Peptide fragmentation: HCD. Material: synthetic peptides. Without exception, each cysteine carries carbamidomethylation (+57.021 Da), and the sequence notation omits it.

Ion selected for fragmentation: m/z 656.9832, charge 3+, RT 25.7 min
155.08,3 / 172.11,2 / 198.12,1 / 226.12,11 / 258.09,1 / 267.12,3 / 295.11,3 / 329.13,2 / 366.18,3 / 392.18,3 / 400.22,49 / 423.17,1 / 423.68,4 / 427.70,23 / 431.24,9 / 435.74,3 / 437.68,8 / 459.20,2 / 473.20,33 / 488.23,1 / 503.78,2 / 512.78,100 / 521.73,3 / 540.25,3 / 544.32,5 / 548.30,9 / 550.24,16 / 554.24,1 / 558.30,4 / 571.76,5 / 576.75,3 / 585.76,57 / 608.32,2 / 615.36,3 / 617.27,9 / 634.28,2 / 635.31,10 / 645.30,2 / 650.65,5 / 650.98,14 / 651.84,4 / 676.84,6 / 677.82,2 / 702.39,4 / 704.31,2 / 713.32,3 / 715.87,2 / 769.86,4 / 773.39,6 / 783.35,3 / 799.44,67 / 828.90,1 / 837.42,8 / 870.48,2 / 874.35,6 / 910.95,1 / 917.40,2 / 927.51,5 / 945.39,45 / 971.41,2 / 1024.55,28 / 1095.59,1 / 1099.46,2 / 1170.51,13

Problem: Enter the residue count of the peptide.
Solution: Peptide length = 19 residues.

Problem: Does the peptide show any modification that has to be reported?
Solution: No, there is none to report.

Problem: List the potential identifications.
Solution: MRAEEPCAPGAPSALGAQR, high

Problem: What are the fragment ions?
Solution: 155.08 [internal PG]; 226.12 [internal APG]; 258.09 [internal PC]; 329.13 [internal PCA]; 400.22 [y8++]; 431.24 [y4]; 435.74 [y9++]; 437.68 [b7++]; 473.20 [b8++]; 488.23 [b4]; 503.78 [y11-H2O++]; 512.78 [y11++]; 521.73 [b9++]; 544.32 [y5]; 548.30 [y12++]; 550.24 [b10++]; 554.24 [internal PCAPGA]; 576.75 [b11-H2O++]; 585.76 [b11++]; 615.36 [y6]; 617.27 [b5]; 634.28 [b12++]; 650.98 [precursor-H2O+++]; 676.84 [y14++]; 702.39 [y7]; 704.31 [b14-H2O++]; 713.32 [b14++]; 769.86 [b15++]; 799.44 [y8]; 870.48 [y9]; 874.35 [b7]; 917.40 [a8]; 945.39 [b8]; 1024.55 [y11]; 1095.59 [y12]; 1099.46 [b10]; 1170.51 [b11]